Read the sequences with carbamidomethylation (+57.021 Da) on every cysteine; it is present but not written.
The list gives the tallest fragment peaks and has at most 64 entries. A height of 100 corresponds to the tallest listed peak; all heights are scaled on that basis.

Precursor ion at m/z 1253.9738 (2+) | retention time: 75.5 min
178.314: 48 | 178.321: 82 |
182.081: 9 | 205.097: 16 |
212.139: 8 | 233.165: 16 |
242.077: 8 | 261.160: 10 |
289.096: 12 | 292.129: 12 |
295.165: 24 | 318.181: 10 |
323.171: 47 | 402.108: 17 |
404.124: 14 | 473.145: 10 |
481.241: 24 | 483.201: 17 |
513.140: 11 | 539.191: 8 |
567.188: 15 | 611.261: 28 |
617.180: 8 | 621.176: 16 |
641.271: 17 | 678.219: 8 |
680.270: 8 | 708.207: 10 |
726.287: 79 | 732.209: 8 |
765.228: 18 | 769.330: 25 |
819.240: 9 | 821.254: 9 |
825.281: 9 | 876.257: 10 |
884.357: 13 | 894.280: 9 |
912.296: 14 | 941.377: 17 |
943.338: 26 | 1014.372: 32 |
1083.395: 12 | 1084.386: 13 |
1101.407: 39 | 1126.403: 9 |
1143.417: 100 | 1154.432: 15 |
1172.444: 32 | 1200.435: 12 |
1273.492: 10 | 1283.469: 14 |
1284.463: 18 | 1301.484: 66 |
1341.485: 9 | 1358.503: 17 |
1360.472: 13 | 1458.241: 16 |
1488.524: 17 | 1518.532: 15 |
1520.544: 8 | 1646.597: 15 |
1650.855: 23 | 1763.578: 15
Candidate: SAPPQCQDGCAEGCQCDSGFLY, 0.99
Elemental formula: C100H147N29O39S4
Precursor mass error: +1.5 ppm
Explained intensity: 49%
Protein match: IgGFc-binding protein (FCGBP, Q9Y6R7)
Location: 1553-1574
Observed mass: 2505.933 Da
Fragment ions:
182.081 y1
289.096 int(GCA)
292.129 int(SGF)
295.165 y2
318.181 int(GFL)
323.171 int(PPQ)
404.124 int(CQD)
481.241 b5
483.201 int(PPQC)
611.261 int(PPQCQ)
641.271 b6
726.287 int(PPQCQD)
769.330 b7
884.357 b8
941.377 b9
1083.395 b10-H2O
1084.386 b10-NH3
1101.407 b10
1154.432 b11-H2O
1172.444 b11
1273.492 a12
1283.469 b12-H2O
1284.463 b12-NH3
1301.484 b12
1341.485 b13-NH3
1358.503 b13
1518.532 b14
1646.597 b15

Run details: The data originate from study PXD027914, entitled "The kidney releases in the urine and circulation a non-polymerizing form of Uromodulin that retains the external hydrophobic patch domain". The sample is from Homo sapiens. Experimental condition: method: Orbitrap Fusion Lumos, chymotrypsin digest, EThcD. Protease used: chymotrypsin. Acquired with HCD fragmentation.